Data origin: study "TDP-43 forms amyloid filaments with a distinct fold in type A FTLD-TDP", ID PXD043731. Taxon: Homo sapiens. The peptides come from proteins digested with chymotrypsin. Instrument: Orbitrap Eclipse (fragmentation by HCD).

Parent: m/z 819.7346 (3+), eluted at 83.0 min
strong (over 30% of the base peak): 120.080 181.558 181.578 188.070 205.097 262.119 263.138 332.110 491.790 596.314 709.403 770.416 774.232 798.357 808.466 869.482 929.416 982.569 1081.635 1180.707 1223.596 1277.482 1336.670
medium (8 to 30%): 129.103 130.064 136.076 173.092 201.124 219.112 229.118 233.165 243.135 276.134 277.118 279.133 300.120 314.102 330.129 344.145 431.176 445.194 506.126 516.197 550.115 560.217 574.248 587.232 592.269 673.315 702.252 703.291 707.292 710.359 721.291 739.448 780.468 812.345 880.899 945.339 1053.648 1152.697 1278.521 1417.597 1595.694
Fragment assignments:
205.097 y1+
262.119 y2+
300.120 internal PSD
332.110 internal DSE
491.790 b9++
516.197 internal PSDSE
587.232 internal PSDSEA
770.416 b7+
869.482 b8+
982.569 b9+
1053.648 a10+
1081.635 b10+
1180.707 b11+
1277.482 y12+
Top candidate: TLQRGDVVLVVPSDSEADQDAGW
How sure: probable, 90%
Mods: none
Calculated mass: 2456.1819 Da
Mass error: +0.0 ppm
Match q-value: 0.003
From protein: Amphiphysin (AMPH, P49418)
Location: 642-664
Taxon: Homo sapiens
Order not shown by the fragments: T1-V7, P12-A21